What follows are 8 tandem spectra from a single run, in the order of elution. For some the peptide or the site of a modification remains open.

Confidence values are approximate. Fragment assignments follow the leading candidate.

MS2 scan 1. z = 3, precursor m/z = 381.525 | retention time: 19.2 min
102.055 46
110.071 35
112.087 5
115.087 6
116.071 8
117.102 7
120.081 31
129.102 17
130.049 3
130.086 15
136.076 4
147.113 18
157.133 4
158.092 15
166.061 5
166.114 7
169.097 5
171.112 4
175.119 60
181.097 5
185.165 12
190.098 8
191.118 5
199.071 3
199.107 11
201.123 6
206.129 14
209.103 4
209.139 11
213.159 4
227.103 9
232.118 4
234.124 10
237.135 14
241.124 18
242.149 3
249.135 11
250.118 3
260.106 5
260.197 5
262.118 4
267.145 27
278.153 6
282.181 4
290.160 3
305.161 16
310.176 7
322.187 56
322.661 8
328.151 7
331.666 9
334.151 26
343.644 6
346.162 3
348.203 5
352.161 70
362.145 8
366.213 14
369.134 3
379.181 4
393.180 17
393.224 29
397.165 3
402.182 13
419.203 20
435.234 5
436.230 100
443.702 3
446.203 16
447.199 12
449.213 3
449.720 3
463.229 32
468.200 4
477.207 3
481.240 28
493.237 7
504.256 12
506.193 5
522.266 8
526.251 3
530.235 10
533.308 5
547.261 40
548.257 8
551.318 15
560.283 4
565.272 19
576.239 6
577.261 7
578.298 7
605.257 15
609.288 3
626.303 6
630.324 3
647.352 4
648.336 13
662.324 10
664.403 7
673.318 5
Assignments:
102.055: Imm-E
110.071: Imm-H
112.087: Imm-R-NH3
120.081: Imm-F
158.092: y1-NH3
175.119: y1
199.107: int PE-CO
227.103: int PE
232.118: b4-H2O^2+
234.124: int NF-CO
241.124: b4^2+
249.135: b2-H2O
262.118: int NF
267.145: b2
305.161: y2-NH3
322.187: y2
322.661: y5-H2O^2+
331.666: y5^2+
348.203: b3-H2O
366.213: b3
419.203: y3-NH3
436.230: y3
463.229: b4-H2O
481.240: b4
547.261: y4-H2O
560.283: b5-H2O
565.272: y4
578.298: b5
662.324: y5
Possible identities:
1. LH(ox)VDPENFR - likely, 75%
2. something else - unlikely, 25%
Precursor neutral mass: 1141.553 Da

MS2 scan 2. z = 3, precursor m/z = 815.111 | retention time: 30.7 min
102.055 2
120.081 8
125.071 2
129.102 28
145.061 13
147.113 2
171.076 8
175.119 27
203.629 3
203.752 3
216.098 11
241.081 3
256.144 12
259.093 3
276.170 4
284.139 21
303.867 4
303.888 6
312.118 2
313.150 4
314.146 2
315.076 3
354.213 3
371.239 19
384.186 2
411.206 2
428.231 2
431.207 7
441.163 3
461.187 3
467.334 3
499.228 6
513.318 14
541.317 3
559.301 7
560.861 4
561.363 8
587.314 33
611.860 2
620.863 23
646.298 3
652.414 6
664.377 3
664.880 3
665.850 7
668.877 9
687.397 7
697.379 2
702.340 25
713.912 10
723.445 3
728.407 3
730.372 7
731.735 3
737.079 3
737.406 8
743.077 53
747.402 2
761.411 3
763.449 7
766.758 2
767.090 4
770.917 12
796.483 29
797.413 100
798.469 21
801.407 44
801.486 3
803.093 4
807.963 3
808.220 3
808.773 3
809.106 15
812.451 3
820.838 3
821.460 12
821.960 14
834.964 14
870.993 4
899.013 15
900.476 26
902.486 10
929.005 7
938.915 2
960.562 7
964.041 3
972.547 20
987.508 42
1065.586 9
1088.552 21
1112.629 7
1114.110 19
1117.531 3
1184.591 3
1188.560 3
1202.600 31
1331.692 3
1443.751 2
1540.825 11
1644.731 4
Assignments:
102.055: Imm-E
120.081: Imm-F
145.061: b2
175.119: y1
216.098: b3
256.144: int PW-CO
276.170: int FK
284.139: int PW
313.150: b4
354.213: y3-NH3
371.239: y3
431.207: int PWF
467.334: int KKPL
499.228: b5
559.301: int PWFK
587.314: y5
611.860: b11-H2O^2+
620.863: b11^2+
646.298: b6
665.850: y12^2+
668.877: b12-H2O^2+
687.397: int PWFKK
702.340: y6
728.407: b13^2+
743.077: y19^3+
766.758: y20^3+
767.090: y20^3+ isotope
770.917: y14^2+
801.407: y7
808.773: precursor-H2O^3+
809.106: precursor-NH3^3+
812.451: b15-H2O^2+
821.460: b15^2+
821.960: b15^2+ isotope
834.964: y15^2+
870.993: b16^2+
899.013: y16^2+
900.476: y8
902.486: b8
964.041: y17-NH3^2+
972.547: y17^2+
987.508: y9
1065.586: y18^2+
1088.552: y10
1112.629: b10
1114.110: y19^2+
1184.591: y11-H2O
1202.600: y11
1540.825: y14
Possible identities:
1. SGAPWFKKPLKNTSVVDSEPVR selected as M+1 - confident, 99%
Modified residues: none | Formula: C111H176N30O32 | Calculated monoisotopic mass: 2441.3067 Da | Matched intensity: 64% | From protein: Nexilin (NEXN, Q0ZGT2) | Precursor neutral mass: 2442.311 Da (M+1 peak) | Residues whose order the peaks leave open: S1-G2, P9-L10, S18-E19, P20-V21

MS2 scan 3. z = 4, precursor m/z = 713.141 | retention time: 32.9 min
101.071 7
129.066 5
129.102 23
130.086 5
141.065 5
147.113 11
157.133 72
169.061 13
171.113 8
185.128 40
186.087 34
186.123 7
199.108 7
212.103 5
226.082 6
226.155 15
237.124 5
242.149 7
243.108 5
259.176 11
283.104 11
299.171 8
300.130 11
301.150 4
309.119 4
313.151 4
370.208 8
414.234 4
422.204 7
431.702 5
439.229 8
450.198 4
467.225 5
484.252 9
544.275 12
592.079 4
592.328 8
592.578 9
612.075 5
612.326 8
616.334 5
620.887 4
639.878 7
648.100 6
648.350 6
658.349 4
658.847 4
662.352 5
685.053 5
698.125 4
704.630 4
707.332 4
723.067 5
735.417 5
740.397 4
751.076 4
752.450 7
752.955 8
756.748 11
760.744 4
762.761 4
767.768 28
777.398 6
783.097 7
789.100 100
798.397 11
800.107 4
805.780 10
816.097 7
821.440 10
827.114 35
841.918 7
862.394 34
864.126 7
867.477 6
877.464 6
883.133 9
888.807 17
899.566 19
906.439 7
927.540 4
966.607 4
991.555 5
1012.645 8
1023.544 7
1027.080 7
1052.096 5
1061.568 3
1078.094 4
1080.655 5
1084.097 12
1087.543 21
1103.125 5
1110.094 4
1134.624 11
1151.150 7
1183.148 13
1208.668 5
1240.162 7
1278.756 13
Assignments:
101.071: Imm-Q
129.102: y1-H2O
130.086: y1-NH3
147.113: y1
157.133: a2
171.113: int LG
185.128: b2
186.087: int GQ
186.123: int GK
199.108: int PT
212.103: int NP
226.155: int KP
242.149: b3
243.108: int QN
299.171: int LGQ
300.130: int GQN
313.151: int NPT
370.208: b4
431.702: y7^2+
467.225: b5-NH3
484.252: b5
544.275: y9^2+
685.053: y18^3+
723.067: y19^3+
756.748: y20^3+
789.100: y21^3+
798.397: y7-CH4SO
827.114: y22^3+
862.394: y7
888.807: y24^3+
991.555: y17^2+
1023.544: y9-CH4SO
1027.080: y18^2+
1052.096: y19-CH4SO^2+
1084.097: y19^2+
1087.543: y9
1134.624: y20^2+
1151.150: y21-CH4SO^2+
1183.148: y21^2+
1208.668: y11-CH4SO
1240.162: y22^2+
Possible identities:
1. ALGQNPTNAEVLRVLGKPKPEEM(ox)NVK selected as M+1 - probable, 85%
2. something else - unlikely, 15%
Modified residues: oxidation on M23 | Formula: C123H210N36O39S | Calculated monoisotopic mass: 2847.5277 Da | Matched intensity: 62% | From protein: Myosin light chain 4 (MYL4, P12829) | Precursor neutral mass: 2848.535 Da (M+1 peak) | Residues whose order the peaks leave open: A1-L2, E10-K17, P18-K19, P20-V25

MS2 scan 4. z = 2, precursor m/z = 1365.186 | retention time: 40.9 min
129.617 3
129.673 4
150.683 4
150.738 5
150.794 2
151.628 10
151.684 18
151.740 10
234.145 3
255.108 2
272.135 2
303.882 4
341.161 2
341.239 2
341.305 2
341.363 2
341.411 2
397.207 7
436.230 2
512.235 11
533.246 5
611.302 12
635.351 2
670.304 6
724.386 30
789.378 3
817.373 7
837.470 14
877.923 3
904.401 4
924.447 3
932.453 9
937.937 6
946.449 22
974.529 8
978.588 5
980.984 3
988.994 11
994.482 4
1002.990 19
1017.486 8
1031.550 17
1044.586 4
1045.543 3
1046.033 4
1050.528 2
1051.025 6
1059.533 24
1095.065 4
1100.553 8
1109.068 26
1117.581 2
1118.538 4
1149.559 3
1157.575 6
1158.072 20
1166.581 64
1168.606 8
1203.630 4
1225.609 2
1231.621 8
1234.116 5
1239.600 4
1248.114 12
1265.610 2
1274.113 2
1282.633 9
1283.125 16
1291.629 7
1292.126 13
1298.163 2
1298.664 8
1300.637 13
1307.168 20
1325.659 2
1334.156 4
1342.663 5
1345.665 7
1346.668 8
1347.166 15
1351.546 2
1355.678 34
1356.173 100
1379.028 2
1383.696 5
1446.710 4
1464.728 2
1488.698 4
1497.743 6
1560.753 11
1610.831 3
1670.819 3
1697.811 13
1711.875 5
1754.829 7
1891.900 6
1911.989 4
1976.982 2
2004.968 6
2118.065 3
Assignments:
234.145: y2
255.108: b2-NH3
272.135: b2
397.207: y3
512.235: y4
533.246: b4
611.302: y5
670.304: b5
724.386: y6
789.378: a6
817.373: b6
837.470: y7
877.923: b15^2+
904.401: b7
937.937: b16-NH3^2+
946.449: b16^2+
974.529: y8
994.482: b17-NH3^2+
1002.990: b17^2+
1017.486: b8
1031.550: y9
1050.528: b18-H2O^2+
1051.025: b18-NH3^2+
1059.533: b18^2+
1100.553: b19-NH3^2+
1109.068: b19^2+
1118.538: b9
1157.575: b20-H2O^2+
1158.072: b20-NH3^2+
1166.581: b20^2+
1168.606: y10
1203.630: a10
1231.621: b10
1239.600: b21-NH3^2+
1248.114: b21^2+
1283.125: b22-NH3^2+
1291.629: b22^2+
1292.126: b22^2+ isotope
1298.163: y22-H2O^2+
1298.664: y22-NH3^2+
1307.168: y22^2+
1345.665: b11
1346.668: b11 isotope
1355.678: precursor-H2O^2+
1356.173: precursor-NH3^2+
1383.696: y12
1446.710: b12
1497.743: y13
1560.753: b13
1610.831: y14
1697.811: b14
1711.875: y15
1754.829: b15
1891.900: b16
1911.989: y17
1976.982: a17
2004.968: b17
2118.065: b18
Possible identities:
1. DRFNHFSLTLNTNHGHILVDYSK selected as M+1 - confident, 99%
Modified residues: none | Formula: C122H182N36O36 | Calculated monoisotopic mass: 2727.3517 Da | Matched intensity: 77% | From protein: Glucose-6-phosphate isomerase (GPI, P06744) | Precursor neutral mass: 2728.357 Da (M+1 peak) | Residues whose order the peaks leave open: F3-N4

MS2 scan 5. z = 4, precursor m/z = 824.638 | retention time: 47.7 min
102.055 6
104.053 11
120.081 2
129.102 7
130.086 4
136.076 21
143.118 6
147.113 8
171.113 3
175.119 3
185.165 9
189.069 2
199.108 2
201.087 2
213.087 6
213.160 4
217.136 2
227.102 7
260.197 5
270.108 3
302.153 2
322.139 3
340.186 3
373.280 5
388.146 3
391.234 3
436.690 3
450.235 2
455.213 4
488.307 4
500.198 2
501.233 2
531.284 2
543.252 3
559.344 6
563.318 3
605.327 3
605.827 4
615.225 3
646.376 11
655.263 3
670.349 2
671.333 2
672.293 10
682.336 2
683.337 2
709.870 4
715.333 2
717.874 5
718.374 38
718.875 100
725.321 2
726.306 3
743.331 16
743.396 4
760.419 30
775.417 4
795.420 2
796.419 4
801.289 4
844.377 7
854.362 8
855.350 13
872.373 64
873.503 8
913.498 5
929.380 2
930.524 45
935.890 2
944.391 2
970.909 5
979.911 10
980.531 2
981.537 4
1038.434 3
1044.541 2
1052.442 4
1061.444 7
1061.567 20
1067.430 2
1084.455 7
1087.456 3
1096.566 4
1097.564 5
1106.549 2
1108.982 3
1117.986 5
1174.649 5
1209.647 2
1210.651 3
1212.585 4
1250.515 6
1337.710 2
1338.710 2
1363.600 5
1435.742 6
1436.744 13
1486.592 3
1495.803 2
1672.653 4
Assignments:
102.055: Imm-E
104.053: Imm-M
129.102: y1-H2O
130.086: y1-NH3
136.076: Imm-Y
143.118: int GL-CO
147.113: y1
171.113: int GL
189.069: int MG
199.108: int EP-CO
201.087: int Q(deam)A
213.087: int PD
227.102: int EP
260.197: y2
270.108: int PDG
302.153: int LMG
322.139: int SAY
373.280: y3
388.146: int NSAD
436.690: b7^2+
450.235: int KSAY
488.307: y4
500.198: int PDGTE
531.284: y10^2+
543.252: b4
559.344: y5
615.225: int PDGTED
646.376: y6
655.263: b5-NH3
672.293: b5
715.333: a6
725.321: b6-H2O
726.306: b6-NH3
743.331: b6
743.396: y7-NH3
760.419: y7
844.377: a7
854.362: b7-H2O
855.350: b7-NH3
872.373: b7
873.503: y8
913.498: y9-NH3
930.524: y9
944.391: b17^2+
970.909: b18-H2O^2+
979.911: b18^2+
1044.541: y10-NH3
1052.442: b19-H2O^2+
1061.444: b19^2+
1061.567: y10
1067.430: b9-NH3
1084.455: b9
1106.549: y21^2+
1108.982: b20-H2O^2+
1117.986: b20^2+
1174.649: y11
1212.585: y23^2+
1337.710: y12
1338.710: y12 isotope
1486.592: b13
1672.653: b15
Possible identities:
1. QREEQ(deam)AEPDGTEDADKSAYLMGLNSADLLK - probable, 95%
Modified residues: deamidation on Q5 | Formula: C137H219N37O55S | Calculated monoisotopic mass: 3294.5198 Da | Matched intensity: 62% | From protein: Myosin-6 (MYH6, P13533) | Precursor neutral mass: 3294.523 Da | Residues whose order the peaks leave open: Q1-E4, P8-D9, G10-D13, A14-D15, K16-S17

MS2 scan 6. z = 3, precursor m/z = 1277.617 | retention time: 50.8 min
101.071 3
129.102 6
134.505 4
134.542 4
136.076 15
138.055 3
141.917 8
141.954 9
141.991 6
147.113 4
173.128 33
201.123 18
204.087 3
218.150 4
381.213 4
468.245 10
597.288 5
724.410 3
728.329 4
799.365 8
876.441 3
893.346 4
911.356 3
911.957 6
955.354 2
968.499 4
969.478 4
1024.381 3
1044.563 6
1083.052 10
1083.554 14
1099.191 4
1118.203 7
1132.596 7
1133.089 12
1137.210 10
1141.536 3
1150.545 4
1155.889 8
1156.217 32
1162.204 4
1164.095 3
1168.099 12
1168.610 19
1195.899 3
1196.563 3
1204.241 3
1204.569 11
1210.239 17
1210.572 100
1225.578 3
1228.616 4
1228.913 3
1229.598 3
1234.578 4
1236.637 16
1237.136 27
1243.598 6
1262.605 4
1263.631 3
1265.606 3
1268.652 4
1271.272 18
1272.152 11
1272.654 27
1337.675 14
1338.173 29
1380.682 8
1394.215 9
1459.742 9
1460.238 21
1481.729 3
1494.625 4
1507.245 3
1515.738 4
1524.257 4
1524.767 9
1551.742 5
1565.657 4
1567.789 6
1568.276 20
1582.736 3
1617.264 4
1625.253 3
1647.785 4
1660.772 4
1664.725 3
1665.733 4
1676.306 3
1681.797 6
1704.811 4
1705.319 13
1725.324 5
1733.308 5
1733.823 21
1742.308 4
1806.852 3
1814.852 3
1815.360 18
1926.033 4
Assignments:
101.071: Imm-Q
129.102: y1-H2O
136.076: Imm-Y
147.113: y1
173.128: a2
201.123: b2
218.150: y2
381.213: y3
468.245: y4
597.288: y5
728.329: y6
799.365: y7
876.441: y16^2+
893.346: b9-H2O
911.356: b9
911.957: y17^2+
968.499: y18^2+
969.478: y9
1024.381: b10-H2O
1083.052: y20^2+
1083.554: y20^2+ isotope
1132.596: y21^2+
1133.089: y21^2+ isotope
1155.889: y33^3+
1156.217: y33^3+ isotope
1168.099: y22^2+
1168.610: y22^2+ isotope
1210.239: y34^3+
1210.572: y34^3+ isotope
1236.637: y23^2+
1237.136: y23^2+ isotope
1263.631: y24-NH3^2+
1271.272: precursor-NH3^3+
1272.152: y24^2+
1272.654: y24^2+ isotope
1337.675: y25^2+
1338.173: y25^2+ isotope
1380.682: y13
1394.215: y26^2+
1459.742: y27^2+
1460.238: y27^2+ isotope
1481.729: y14
1494.625: b14
1515.738: b29^2+
1524.257: y28^2+
1524.767: y28^2+ isotope
1565.657: b15
1647.785: y30^2+
1664.725: b16
1665.733: b16 isotope
1676.306: y31^2+
1704.811: y32^2+
1705.319: y32^2+ isotope
1733.308: y33^2+
1733.823: y33^2+ isotope
1814.852: y34^2+
1815.360: y34^2+ isotope
Possible identities:
1. TVYGGGC(cam)SEMLMAHAVTQLANRTPGKEAVAMESYAK selected as M+2 - confident, 99%
Modified residues: carbamidomethylation on C7 | Formula: C162H262N46O53S4 | Calculated monoisotopic mass: 3827.8103 Da | Matched intensity: 77% | From protein: T-complex protein 1 subunit beta (CCT2, P78371) | Precursor neutral mass: 3829.829 Da (M+2 peak) | Residues whose order the peaks leave open: T1-V2, C7-S8, T17-Q18, N21-R22, P24-E27, A28-V29

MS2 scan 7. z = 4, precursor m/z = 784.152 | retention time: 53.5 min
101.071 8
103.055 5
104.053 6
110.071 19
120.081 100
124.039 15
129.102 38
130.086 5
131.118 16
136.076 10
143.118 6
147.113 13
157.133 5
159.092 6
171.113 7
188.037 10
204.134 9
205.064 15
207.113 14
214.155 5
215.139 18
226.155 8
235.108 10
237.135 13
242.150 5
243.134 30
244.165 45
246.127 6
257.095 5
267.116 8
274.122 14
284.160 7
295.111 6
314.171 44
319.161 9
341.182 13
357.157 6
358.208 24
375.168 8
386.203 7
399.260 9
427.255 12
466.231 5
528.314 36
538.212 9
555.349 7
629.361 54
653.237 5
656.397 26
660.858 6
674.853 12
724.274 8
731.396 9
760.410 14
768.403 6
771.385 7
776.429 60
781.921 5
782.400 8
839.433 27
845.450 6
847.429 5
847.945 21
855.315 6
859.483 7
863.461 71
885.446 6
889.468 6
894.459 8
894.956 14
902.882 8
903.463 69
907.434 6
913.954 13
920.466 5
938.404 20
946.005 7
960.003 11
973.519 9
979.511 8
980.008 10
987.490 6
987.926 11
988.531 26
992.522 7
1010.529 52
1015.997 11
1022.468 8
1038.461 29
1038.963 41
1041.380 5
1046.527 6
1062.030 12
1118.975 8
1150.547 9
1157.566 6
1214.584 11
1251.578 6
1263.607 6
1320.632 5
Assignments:
101.071: Imm-Q
104.053: Imm-M
110.071: Imm-H
120.081: Imm-F
129.102: y1-H2O
130.086: y1-NH3
143.118: int IG-CO
147.113: y1
159.092: Imm-W
171.113: int IG
205.064: int GM(ox)
207.113: int FS-CO
214.155: int QI-CO
215.139: a2
226.155: y2-H2O
235.108: int FS
242.150: int QI
243.134: b2
244.165: y2
267.116: int M(ox)F-CO
295.111: int M(ox)F
314.171: b3
341.182: y3-NH3
358.208: y3
386.203: int TGLN
399.260: a4
427.255: b4
528.314: y5
555.349: b5
629.361: y6
656.397: b6
674.853: b12^2+
731.396: b13^2+
776.429: y7
781.921: b14^2+
839.433: b15^2+
845.450: y8-H2O
863.461: y8
894.459: b16-H2O^2+
894.956: b16-NH3^2+
903.463: b16^2+
960.003: b17^2+
979.511: b18-H2O^2+
980.008: b18-NH3^2+
992.522: y9-H2O
1010.529: y9
1062.030: b19^2+
1157.566: y10
1214.584: y11
Possible identities:
1. LEALKTPGTWNHITDQIGM(ox)FSFTGLNPK selected as M+1 - confident, 99%
Modified residues: oxidation on M19 | Formula: C142H218N36O42S | Calculated monoisotopic mass: 3131.5750 Da | Matched intensity: 67% | From protein: Aspartate aminotransferase, cytoplasmic (GOT1, P17174) | Precursor neutral mass: 3132.579 Da (M+1 peak) | Residues whose order the peaks leave open: L1-E2, P7-H12, G24-L25

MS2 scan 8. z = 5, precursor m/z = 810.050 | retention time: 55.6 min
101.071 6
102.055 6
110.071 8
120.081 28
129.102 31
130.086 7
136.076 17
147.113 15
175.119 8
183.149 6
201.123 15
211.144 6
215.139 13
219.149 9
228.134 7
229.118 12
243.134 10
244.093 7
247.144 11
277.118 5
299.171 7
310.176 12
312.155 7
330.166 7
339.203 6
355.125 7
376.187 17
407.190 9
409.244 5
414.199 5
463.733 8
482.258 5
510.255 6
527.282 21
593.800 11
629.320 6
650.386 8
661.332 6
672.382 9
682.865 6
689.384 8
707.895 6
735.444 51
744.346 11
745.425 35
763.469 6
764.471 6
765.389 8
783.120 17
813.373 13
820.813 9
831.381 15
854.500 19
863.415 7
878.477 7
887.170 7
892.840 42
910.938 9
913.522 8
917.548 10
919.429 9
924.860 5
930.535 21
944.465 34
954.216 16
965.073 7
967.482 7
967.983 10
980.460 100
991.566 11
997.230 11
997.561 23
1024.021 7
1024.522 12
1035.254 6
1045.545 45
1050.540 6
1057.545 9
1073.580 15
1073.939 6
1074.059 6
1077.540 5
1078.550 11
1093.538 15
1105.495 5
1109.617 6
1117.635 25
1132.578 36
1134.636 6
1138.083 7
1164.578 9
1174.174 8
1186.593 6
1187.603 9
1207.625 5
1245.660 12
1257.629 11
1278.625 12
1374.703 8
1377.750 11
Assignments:
101.071: Imm-Q
102.055: Imm-E
129.102: y1-H2O
130.086: y1-NH3
136.076: Imm-Y
147.113: y1
244.093: int GN(deam)A
310.176: y2
312.155: int LDT-H2O
330.166: int LDT
339.203: int PLQ
407.190: b9-H2O^2+
409.244: y3
463.733: b10-H2O^2+
593.800: b12^2+
629.320: b13^2+
735.444: y12^2+
744.346: b8
745.425: y19^3+
783.120: y20^3+
813.373: b9-H2O
820.813: y21^3+
831.381: b9
854.500: y22^3+
892.840: y23^3+
930.535: y24^3+
944.465: b10
954.216: y25^3+
997.230: y26^3+
997.561: y26^3+ isotope
1045.545: b21-H2O^2+
1057.545: b11
1117.635: y19^2+
1174.174: y20^2+
1186.593: b12
1257.629: b13
Possible identities:
1. KEGN(deam)ASGVSLLEALDTILPPTRPTDKPLRLPLQDVYK - likely, 80%
2. something else - unlikely, 20%
Precursor neutral mass: 4045.214 Da

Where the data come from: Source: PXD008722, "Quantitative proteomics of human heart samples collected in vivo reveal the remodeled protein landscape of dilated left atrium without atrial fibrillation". Organism of origin: Homo sapiens. Experimental condition: material: right atrium biopsy; clinical group: mitral valve regurgitation; fraction: 5. The peptides result from digestion with trypsin. The spectra come from Q Exactive, and fragmentation was by HCD.